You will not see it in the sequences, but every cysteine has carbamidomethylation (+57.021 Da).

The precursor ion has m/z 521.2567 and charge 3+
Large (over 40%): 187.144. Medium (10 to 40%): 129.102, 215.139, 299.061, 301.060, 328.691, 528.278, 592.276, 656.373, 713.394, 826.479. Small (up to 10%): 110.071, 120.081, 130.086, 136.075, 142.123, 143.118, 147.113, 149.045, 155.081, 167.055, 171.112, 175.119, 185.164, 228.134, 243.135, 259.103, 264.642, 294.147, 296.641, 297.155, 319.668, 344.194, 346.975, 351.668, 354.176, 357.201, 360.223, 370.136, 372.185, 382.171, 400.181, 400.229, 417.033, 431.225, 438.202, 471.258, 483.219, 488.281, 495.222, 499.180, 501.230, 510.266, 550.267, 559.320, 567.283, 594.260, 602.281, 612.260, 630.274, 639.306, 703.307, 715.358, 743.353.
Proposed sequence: LEESGGGLVQPGGSM[Oxidation]K
ID confidence: 99%
Modifications: oxidation on M15
Explained intensity: 37%
Bonds covered: 8 of 15
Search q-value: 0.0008
Measured neutral mass: 1560.748 Da
Marked peaks:
| m/z | ion |
|---|---|
| 147.113 | y1 |
| 294.147 | y2 |
| 438.202 | y4 |
| 495.222 | y5 |
| 592.276 | y6 |
| 296.641 | y6^2 |
| 243.135 | b2 |
| 630.274 | b7 |
| 743.353 | b8 |
| 129.102 | y1-18 |
| 130.086 | y1-17 |
| 431.225 | y5-64 |
| 528.278 | y6-64 |
| 264.642 | y6-64^2 |
| 703.307 | y7-17 |
| 351.668 | y7-18^2 |
| 612.260 | b7-18 |
| 215.139 | a2 |
| 602.281 | a7 |
| 715.358 | a8 |
| 228.134 | int(GGL) |
| 259.103 | int(SGGG) |

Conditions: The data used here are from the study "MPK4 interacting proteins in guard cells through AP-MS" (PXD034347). Origin (species): Arabidopsis thaliana. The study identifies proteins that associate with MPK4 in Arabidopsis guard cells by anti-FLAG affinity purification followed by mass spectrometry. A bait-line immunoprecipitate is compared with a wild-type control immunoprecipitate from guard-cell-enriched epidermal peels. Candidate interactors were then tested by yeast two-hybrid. Conditions of this sample: treatment: bait: anti-FLAG immunoprecipitation; extract: anti-FLAG immunoprecipitate. The peptides result from digestion with trypsin. Instrument = Q Exactive; fragmentation = HCD.